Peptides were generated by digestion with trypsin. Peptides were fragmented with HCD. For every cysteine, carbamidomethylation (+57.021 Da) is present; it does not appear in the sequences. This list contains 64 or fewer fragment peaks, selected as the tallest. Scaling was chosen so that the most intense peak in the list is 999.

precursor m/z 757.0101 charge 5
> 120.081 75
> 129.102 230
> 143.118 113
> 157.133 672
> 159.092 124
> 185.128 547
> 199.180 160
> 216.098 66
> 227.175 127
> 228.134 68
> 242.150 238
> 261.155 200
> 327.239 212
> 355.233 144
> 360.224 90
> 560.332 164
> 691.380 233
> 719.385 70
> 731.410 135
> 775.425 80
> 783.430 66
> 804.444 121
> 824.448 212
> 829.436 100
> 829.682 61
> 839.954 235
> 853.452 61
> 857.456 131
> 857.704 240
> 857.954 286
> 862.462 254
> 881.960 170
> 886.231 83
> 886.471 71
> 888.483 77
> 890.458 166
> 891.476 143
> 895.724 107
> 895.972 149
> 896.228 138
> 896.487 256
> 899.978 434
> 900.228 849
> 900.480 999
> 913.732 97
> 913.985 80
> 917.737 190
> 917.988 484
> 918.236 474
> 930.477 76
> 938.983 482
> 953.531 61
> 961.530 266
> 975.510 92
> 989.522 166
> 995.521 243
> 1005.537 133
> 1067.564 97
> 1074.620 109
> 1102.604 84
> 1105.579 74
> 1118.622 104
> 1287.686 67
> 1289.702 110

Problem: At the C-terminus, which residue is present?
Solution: The residue is lysine (K).

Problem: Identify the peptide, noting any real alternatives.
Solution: LAGIINFQRPKDPNNLLNDWSQKLNSLMSLVNK (secure, 99%)

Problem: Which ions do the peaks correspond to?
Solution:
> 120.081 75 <imm(F)>
> 129.102 230 <y1-H2O>
> 143.118 113 <?>
> 157.133 672 <a2>
> 159.092 124 <imm(W)>
> 185.128 547 <b2>
> 199.180 160 <?>
> 216.098 66 <?>
> 227.175 127 <?>
> 228.134 68 <?>
> 242.150 238 <b3>
> 261.155 200 <y2>
> 327.239 212 <a4>
> 355.233 144 <b4>
> 360.224 90 <y3>
> 560.332 164 <?>
> 691.380 233 <y6>
> 719.385 70 <?>
> 731.410 135 <y13++>
> 775.425 80 <?>
> 783.430 66 <?>
> 804.444 121 <?>
> 824.448 212 <y14++>
> 829.436 100 <?>
> 829.682 61 <?>
> 839.954 235 <b15++>
> 853.452 61 <?>
> 857.456 131 <?>
> 857.704 240 <?>
> 857.954 286 <?>
> 862.462 254 <?>
> 881.960 170 <y15++>
> 886.231 83 <?>
> 886.471 71 <?>
> 888.483 77 <?>
> 890.458 166 <?>
> 891.476 143 <?>
> 895.724 107 <?>
> 895.972 149 <?>
> 896.228 138 <?>
> 896.487 256 <?>
> 899.978 434 <?>
> 900.228 849 <?>
> 900.480 999 <?>
> 913.732 97 <?>
> 913.985 80 <?>
> 917.737 190 <?>
> 917.988 484 <?>
> 918.236 474 <?>
> 930.477 76 <y16-NH3++>
> 938.983 482 <y16++>
> 953.531 61 <?>
> 961.530 266 <?>
> 975.510 92 <y25+++>
> 989.522 166 <?>
> 995.521 243 <y17++>
> 1005.537 133 <y9>
> 1067.564 97 <b19++>
> 1074.620 109 <?>
> 1102.604 84 <?>
> 1105.579 74 <?>
> 1118.622 104 <y10>
> 1287.686 67 <?>
> 1289.702 110 <?>

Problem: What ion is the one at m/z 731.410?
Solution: m/z 731.410 is labelled y13++, which refers to the last 13 residues (SQKLNSLMSLVNK), charge 2+.